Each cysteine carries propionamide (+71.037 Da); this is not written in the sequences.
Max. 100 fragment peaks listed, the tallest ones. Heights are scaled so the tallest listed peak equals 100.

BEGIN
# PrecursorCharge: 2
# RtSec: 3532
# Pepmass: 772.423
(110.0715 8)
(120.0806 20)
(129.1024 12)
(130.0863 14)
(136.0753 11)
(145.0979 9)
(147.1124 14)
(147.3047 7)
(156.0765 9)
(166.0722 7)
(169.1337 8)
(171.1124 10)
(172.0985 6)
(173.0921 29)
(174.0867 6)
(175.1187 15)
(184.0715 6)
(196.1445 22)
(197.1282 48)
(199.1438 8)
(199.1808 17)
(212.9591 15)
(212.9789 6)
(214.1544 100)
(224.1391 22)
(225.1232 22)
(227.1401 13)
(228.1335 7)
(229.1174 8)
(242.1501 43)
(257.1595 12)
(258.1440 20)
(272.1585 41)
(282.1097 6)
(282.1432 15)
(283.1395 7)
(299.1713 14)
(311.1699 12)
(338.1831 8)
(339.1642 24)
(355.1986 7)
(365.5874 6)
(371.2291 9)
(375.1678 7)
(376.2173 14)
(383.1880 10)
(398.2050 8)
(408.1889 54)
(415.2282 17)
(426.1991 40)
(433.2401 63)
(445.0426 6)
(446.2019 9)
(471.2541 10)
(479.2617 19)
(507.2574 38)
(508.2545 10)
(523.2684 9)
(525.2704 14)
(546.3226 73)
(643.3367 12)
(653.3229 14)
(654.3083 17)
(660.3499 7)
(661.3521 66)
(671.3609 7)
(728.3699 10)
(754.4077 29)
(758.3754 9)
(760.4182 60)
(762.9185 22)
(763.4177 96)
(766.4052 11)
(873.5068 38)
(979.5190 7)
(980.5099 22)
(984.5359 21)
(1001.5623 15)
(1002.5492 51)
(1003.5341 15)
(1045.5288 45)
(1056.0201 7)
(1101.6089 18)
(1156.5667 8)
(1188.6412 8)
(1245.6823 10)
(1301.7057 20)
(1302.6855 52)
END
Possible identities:
- QLGGSVQ[Deamidated]LVDIGTQK - high, 95%
Matched intensity: 61%
Backbone bonds with an ion: 12 of 14
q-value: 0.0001
Taxon: Bos taurus
Fragment matches:
| m/z | ion |
|---|---|
| 129.1024 | y1-H2O+ |
| 130.0863 | y1-NH3+ |
| 147.1124 | y1+ |
| 171.1124 | int(LG) |
| 214.1544 | a2+ |
| 224.1391 | b2-H2O+ |
| 225.1232 | b2-NH3+ |
| 228.1335 | int(LGG) |
| 229.1174 | int(VQ[Deamidated]) |
| 242.1501 | b2+ |
| 257.1595 | y2-H2O+ |
| 258.1440 | y2-NH3+ |
| 272.1585 | int(IGT) |
| 282.1432 | b3-NH3+ |
| 299.1713 | b3+ |
| 338.1831 | b4-H2O+ |
| 339.1642 | b4-NH3+ |
| 376.2173 | y3+ |
| 415.2282 | y4-H2O+ |
| 426.1991 | b5-NH3+ |
| 433.2401 | y4+ |
| 525.2704 | b6-NH3+ |
| 546.3226 | y5+ |
| 643.3367 | y6-H2O+ |
| 653.3229 | b7-H2O+ |
| 654.3083 | b7-NH3+ |
| 661.3521 | y6+ |
| 760.4182 | y7+ |
| 763.4177 | p-H2O++ |
| 766.4052 | b8-H2O+ |
| 873.5068 | y8+ |
| 980.5099 | b10-H2O+ |
| 984.5359 | y9-H2O+ |
| 1002.5492 | y9+ |
| 1101.6089 | y10+ |
| 1188.6412 | y11+ |
| 1245.6823 | y12+ |
| 1302.6855 | y13+ |

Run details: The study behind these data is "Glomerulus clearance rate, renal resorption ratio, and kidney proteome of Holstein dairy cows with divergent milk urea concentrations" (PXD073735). Biological source: Bos taurus. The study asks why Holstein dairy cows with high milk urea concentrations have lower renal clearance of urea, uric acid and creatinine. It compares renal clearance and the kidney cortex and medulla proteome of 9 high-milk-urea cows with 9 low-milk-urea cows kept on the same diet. Conditions of this sample: strain: German Holstein; material: kidney cortex and medulla; medium: total mixed ration, 15% crude protein. Proteolysis: trypsin. Measured on Q Exactive HF.